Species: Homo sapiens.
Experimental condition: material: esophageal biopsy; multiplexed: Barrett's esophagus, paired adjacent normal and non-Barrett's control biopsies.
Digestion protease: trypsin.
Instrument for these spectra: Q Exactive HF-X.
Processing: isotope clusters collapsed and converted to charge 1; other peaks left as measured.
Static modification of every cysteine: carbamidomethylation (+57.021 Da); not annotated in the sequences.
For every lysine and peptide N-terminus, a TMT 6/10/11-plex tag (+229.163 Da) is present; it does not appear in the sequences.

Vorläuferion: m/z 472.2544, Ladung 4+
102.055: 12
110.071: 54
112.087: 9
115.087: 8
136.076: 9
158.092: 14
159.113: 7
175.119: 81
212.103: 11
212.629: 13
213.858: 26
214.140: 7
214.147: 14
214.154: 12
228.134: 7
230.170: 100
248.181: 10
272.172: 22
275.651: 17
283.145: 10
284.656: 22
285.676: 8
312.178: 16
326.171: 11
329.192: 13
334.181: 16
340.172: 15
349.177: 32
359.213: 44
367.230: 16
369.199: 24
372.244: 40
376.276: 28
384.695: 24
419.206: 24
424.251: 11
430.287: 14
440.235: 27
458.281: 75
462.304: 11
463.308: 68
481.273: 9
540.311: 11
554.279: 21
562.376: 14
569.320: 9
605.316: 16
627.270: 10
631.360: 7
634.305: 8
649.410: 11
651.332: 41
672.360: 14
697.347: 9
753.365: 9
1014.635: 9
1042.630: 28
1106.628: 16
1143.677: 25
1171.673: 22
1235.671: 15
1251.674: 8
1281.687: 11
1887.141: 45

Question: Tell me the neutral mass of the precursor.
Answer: It comes to 1884.988 Da, via (m/z − 1.00728) × 4.

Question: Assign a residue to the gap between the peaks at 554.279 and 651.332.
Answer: For a gap of 97.053, the match is proline (P), with residue mass 97.053.

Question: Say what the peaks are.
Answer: 230.170 is whole tag, 175.119 is y1, 458.281 is b2, 110.071 is imm. H, 359.213 is b1, 651.332 is y6, 1042.630 is b6-CH4SO, 440.235 is y4, 369.199 is y3, 1171.673 is b7-CH4SO, 554.279 is y5, 1106.628 is b6, 605.316 is b3, 312.178 is y2, 1235.671 is b7, 430.287 is a2, 158.092 is y1-NH3, 102.055 is imm. E, 326.171 is y6++, 1281.687 is y10, 569.320 is y8++, 112.087 is imm. R-NH3, 634.305 is y6-NH3, 631.360 is int(GSKE)

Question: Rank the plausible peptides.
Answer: EVM[+15.9949]GSKEPNAGHR, probability 99%

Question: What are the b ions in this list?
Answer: b1, b2, b3, b6 and b7.

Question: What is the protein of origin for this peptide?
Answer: NAD-dependent protein deacylase sirtuin-5, mitochondrial (SIRT5, Q9NXA8), residues 107 to 119.

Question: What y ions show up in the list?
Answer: y1, y2, y3, y4, y5, y6, y8 and y10.

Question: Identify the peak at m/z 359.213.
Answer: Peak m/z 359.213 -> b1: the first residue (E), charge 1+.